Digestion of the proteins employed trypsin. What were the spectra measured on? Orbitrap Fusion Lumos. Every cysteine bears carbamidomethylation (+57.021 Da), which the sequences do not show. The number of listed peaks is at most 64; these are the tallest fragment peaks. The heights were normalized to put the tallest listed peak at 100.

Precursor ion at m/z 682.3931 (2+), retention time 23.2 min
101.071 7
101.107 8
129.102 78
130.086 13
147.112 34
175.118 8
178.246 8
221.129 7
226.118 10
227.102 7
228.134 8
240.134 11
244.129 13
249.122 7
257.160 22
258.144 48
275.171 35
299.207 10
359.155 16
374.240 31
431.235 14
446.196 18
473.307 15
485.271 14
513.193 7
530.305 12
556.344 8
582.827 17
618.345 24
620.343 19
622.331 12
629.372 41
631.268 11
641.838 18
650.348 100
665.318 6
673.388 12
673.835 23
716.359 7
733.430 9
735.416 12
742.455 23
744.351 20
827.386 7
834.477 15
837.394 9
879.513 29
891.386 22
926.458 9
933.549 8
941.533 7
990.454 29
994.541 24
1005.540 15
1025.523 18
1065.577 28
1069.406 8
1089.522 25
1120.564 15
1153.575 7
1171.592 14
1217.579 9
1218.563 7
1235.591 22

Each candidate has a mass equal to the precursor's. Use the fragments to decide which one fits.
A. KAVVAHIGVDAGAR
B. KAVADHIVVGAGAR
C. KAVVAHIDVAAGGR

KAVADHIVVGAGAR, listed as B.

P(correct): 0.99
Marked peaks: 101.11 -> a1, 175.12 -> y1, 228.13 -> int(VGA), 299.21 -> b3, 431.24 -> y5, 485.27 -> b5, 530.31 -> y6, 582.83 -> y12(2+), 618.35 -> y13(2+), 622.33 -> b6, 629.37 -> y7, 673.39 -> precursor-H2O(2+), 735.42 -> b7, 742.46 -> y8, 834.48 -> b8, 879.51 -> y9, 933.55 -> b9, 994.54 -> y10, 1065.58 -> y11